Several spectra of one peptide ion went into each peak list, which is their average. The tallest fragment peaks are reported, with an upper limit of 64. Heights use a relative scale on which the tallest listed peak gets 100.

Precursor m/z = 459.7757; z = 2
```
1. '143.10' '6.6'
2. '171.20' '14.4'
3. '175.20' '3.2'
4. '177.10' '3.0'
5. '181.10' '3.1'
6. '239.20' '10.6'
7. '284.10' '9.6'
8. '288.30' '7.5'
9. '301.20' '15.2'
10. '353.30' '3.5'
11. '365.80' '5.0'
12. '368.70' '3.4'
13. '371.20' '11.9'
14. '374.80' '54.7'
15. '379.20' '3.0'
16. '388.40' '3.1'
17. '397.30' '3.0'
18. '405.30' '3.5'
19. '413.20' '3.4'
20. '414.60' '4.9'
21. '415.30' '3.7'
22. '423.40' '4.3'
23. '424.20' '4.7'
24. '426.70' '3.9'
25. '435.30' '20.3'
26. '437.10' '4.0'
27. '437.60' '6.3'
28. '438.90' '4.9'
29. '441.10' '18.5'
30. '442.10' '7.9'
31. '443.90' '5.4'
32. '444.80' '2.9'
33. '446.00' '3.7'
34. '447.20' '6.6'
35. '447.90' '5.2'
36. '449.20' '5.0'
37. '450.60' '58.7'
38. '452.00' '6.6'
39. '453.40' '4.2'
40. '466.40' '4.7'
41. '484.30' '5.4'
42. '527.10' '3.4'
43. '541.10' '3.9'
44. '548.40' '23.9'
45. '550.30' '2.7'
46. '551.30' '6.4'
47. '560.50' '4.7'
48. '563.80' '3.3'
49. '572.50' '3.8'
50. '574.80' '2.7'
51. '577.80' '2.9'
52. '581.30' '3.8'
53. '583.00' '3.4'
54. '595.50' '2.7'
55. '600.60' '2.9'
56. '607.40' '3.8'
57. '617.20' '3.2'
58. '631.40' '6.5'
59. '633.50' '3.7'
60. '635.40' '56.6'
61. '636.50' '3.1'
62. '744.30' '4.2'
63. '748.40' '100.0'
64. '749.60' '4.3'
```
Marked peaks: 175.20 -> y1 +R | 288.30 -> y2 +L | 435.30 -> y3 +M[Oxidation] | 548.40 -> y4 +I | 635.40 -> y5 +S | 748.40 -> y6 +L | 374.80 -> y6^2+ | 171.20 -> b2 +AV | 284.10 -> b3 +L | 371.20 -> b4 +S | 484.30 -> b5 +I | 631.40 -> b6 +M[Oxidation] | 353.30 -> b4-H2O | 466.40 -> b5-H2O | 143.10 -> a2 | 450.60 -> p-H2O^2+ | 636.50 -> y5 isotope | 749.60 -> y6 isotope
Rank 1: AVLSIM[Oxidation]LR
Confidence: high
Mods: oxidation on M6; Formula: C40H75N11O11S; Calculated mass: 917.5368 Da; Matched intensity: 64%; Cleavages seen: 6 of 7

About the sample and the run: Source organism: Schizosaccharomyces pombe. Peptides were fragmented with CID. MS2 resolution: low (0.5 m/z tolerance).